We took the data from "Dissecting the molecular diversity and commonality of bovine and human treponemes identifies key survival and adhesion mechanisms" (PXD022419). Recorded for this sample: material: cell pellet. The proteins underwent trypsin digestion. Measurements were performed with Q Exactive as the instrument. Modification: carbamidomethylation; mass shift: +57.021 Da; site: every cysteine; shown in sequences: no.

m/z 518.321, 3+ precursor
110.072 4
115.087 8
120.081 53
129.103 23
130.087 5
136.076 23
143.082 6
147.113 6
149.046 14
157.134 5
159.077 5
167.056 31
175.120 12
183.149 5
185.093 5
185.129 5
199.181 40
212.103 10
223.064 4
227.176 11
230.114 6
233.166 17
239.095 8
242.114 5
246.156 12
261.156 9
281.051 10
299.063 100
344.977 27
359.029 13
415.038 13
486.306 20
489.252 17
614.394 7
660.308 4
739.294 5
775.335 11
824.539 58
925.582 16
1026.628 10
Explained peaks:
175.120 y1+ +R
486.306 y4+ +PTI
614.394 y5+ +K
824.539 y7+ +PL
925.582 y8+ +T
1026.628 y9+ +T
227.176 b2+ +II
199.181 a2+
212.103 int AAS-H2O
230.114 int AAS
Putative peptide: IIAASATTPLKPTIR
Confidence: 99%
PTMs: none; Calculated monoisotopic mass: 1551.9348 Da; Bonds covered: 7 of 14; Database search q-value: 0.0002; Protein: HD domain protein (TPHV1_50014, A0A0B7GVN4); Position in protein: 371-385; Observed mass: 1551.941 Da; Order taken from the database: A3-A6, P9-L10, P12-I14